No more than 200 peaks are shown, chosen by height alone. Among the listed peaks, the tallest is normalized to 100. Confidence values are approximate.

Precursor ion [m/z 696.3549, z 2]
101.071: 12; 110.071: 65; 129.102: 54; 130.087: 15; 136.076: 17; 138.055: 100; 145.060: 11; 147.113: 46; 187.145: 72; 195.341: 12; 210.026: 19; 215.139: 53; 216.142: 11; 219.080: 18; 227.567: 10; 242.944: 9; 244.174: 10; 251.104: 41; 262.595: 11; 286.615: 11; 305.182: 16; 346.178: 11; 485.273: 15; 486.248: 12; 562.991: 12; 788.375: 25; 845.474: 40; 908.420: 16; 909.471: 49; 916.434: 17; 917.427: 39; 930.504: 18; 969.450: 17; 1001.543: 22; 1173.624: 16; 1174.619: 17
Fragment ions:
ion	m/z
y1+	147.11
y3+	305.18
y8+	930.50
y9+	1001.54
y11+	1173.62
b2+	219.08
y1-H2O+	129.10
y1-NH3+	130.09
imm H	110.07
y11+ isotope	1174.62
Plausible peptides:
1. AM(ox)TAAEVHFLSAK, probability 0.90
Mods: oxidation on M2 | Chemical formula: C61H98N16O19S | Calculated mass: 1390.6915 Da | Precursor error: +2.7 ppm | Bonds covered: 5 of 12 | Neutral mass: 1390.695 Da

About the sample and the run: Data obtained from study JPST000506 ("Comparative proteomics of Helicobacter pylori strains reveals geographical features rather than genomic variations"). The sample: organism: Helicobacter pylori. Peptides were produced with trypsin as the protease.